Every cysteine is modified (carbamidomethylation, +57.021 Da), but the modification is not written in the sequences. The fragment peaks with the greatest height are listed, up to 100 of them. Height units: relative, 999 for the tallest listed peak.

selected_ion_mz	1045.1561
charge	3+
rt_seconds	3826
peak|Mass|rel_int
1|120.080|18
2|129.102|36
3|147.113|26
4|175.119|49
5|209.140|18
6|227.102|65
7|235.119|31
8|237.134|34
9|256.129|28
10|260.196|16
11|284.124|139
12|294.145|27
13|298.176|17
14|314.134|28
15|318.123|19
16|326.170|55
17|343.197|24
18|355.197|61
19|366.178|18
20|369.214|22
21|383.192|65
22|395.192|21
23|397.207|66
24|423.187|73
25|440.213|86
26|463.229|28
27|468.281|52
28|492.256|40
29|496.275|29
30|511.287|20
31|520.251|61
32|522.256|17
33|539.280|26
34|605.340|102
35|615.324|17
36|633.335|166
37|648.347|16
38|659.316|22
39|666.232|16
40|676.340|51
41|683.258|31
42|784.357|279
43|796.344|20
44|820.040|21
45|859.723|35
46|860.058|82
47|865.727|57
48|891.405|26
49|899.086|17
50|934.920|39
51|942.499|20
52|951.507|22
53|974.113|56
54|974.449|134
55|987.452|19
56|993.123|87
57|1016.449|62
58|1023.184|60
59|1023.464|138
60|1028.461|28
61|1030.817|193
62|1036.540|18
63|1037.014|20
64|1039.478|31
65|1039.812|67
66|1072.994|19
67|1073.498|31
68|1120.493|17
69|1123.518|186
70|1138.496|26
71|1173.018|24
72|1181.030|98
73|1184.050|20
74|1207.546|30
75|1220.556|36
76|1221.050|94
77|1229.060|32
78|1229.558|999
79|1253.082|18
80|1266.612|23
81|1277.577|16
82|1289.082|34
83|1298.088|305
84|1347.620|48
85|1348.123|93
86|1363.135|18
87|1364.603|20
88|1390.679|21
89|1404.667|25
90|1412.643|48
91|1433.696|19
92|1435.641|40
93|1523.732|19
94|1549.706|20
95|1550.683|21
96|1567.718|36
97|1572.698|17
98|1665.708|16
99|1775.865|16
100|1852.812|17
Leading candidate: (carb)-LGPEVHPDTIYSVDWSRDGGLICTSCR
Assignment confidence: very high
PTMs: carbamylation on the N-terminus
Elemental formula: C133H205N39O45S2
Precursor error: +2.3 ppm
Explained intensity: 68%
Bond coverage: 17 of 26
From protein: Coronin-1A (CORO1A, P31146)
Position in protein: 170-196
Taxon: Homo sapiens
Order not shown by the fragments: P3-E4, V13-D14, W15-R17, G19-L21, C23-C26
Ion assignments: 1229.558 y21(2+), 1298.088 y22(2+), 784.357 y13(2+), 1123.518 y19(2+), 284.124 internal-GPE, 1023.464 y9, 974.449 y25(3+) M+1, 1181.030 y20(2+), 1221.050 y21-NH3(2+), 1348.123 b24-NH3(2+), 993.123 y26(3+), 440.213 b4, 1039.812 precursor-NH3(3+) M+1, 227.102 internal-PE, 383.192 internal-GPEV, 1016.449 y17(2+), 974.113 y25(3+), 326.170 internal-PEV, 676.340 b6, 175.119 y1, 1347.620 y23(2+), 934.920 y16(2+), 129.102 a1, 1220.556 y21-H2O(2+), 1567.718 y13, 237.134 internal-VH, 1289.082 y22-H2O(2+), 1039.478 precursor-NH3(3+), 235.119 internal-HP, 1073.498 y18(2+) M+1, 683.258 y5, 314.134 internal-PDT, 463.229 internal-PEVH, 891.405 y15(2+), 539.280 b5, 1138.496 y10, 1550.683 y13-NH3, 1364.603 y12-NH3, 1549.706 y13-H2O, 796.344 y6, 511.287 a5, 1072.994 y18(2+), 318.123 y2-NH3, 1433.696 b13-H2O, 209.140 internal-VH-CO, 366.178 internal-EVH, 1120.493 y10-H2O, 1277.577 y11-NH3, 1665.708 y14-NH3, 648.347 a6, 666.232 y5-NH3

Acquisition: The origin of the sample is Homo sapiens. The sample: clinical group: histologically normal; time: adult; material: natural killer cells; extract: basic reversed-phase peptide fractionation; method: basic reversed-phase fractionation, LTQ Orbitrap Elite; fraction: 15. Fragmentation used: HCD.